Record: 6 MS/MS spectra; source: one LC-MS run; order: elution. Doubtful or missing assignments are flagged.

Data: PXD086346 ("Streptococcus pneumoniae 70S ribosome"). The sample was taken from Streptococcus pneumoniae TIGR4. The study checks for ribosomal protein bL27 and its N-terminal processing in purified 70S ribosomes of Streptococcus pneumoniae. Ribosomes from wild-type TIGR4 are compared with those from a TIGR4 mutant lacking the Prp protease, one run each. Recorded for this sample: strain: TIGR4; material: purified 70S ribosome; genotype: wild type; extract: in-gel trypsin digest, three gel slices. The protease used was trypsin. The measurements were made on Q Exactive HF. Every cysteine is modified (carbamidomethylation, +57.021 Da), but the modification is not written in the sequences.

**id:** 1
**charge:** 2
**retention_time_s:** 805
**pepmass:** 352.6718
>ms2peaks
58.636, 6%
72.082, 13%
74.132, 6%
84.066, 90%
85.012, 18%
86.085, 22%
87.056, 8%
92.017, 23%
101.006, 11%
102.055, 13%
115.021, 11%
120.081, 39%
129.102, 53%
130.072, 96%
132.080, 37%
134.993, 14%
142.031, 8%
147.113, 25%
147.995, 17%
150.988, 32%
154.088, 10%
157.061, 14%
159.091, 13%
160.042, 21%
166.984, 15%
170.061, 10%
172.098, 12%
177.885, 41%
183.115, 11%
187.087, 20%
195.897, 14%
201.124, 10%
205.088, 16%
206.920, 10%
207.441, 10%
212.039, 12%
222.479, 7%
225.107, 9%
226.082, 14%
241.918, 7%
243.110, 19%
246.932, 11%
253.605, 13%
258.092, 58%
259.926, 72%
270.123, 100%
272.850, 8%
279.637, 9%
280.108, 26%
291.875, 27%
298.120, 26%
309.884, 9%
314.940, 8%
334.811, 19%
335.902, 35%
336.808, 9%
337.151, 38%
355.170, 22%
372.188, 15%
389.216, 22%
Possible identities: not identified

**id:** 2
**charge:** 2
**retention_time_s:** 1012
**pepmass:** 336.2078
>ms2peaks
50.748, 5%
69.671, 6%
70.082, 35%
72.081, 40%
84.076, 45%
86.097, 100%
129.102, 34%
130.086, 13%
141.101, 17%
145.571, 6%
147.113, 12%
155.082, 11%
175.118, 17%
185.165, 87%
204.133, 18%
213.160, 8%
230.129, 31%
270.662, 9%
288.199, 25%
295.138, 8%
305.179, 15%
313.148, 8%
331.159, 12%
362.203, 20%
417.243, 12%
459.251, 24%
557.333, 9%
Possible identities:
- LVPGTGK (strong)
Modifications: none | Error: -0.5 ppm
Assignments:
72.081	V immonium
86.097	L/I immonium
129.102	y1-H2O
130.086	y1-NH3
147.113	y1
155.082	internal-PG
185.165	a2
204.133	y2
213.160	b2
230.129	y5++
270.662	y6-H2O++
305.179	y3
313.148	internal-PGTG
362.203	y4
459.251	y5

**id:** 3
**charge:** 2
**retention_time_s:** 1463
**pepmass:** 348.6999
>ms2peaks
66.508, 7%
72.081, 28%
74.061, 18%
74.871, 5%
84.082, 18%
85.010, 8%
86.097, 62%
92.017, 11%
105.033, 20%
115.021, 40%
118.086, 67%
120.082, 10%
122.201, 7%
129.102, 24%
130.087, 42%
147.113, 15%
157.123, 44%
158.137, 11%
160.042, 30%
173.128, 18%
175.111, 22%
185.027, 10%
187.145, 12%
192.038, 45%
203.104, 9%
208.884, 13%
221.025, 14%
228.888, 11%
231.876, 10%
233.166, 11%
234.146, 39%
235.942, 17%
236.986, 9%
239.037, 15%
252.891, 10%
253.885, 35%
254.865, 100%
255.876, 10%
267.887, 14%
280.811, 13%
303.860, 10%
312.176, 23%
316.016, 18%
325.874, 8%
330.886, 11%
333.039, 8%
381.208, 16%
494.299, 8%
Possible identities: no peptide assigned

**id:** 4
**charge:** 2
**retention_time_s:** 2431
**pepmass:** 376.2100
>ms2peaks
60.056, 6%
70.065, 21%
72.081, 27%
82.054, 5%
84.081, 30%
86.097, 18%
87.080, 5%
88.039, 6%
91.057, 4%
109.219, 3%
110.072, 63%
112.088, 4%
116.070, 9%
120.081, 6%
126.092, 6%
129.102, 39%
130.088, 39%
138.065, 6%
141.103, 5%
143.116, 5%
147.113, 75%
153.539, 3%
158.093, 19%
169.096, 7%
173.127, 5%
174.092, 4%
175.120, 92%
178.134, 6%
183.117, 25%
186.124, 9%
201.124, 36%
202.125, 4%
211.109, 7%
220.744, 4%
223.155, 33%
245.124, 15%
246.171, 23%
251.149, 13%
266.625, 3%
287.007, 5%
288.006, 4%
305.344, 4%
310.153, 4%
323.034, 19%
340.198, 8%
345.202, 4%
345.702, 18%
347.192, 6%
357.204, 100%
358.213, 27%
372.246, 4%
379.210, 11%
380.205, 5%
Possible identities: unknown

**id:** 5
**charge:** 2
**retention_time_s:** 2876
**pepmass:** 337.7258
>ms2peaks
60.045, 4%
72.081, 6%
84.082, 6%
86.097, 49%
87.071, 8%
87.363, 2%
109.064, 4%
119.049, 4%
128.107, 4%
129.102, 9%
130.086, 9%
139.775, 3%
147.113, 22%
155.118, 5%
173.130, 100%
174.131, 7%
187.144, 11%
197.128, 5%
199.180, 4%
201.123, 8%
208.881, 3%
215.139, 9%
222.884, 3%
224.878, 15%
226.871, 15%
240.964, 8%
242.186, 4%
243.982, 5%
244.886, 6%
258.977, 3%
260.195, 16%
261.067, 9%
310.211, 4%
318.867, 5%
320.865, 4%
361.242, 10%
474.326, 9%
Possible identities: unknown

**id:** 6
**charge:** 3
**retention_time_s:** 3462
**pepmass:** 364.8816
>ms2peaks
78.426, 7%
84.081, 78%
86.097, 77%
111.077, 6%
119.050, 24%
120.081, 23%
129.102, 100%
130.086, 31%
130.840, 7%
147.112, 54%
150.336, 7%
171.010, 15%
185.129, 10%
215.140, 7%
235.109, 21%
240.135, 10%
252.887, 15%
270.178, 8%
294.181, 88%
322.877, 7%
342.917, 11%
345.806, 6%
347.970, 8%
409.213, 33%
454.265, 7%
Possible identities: unidentified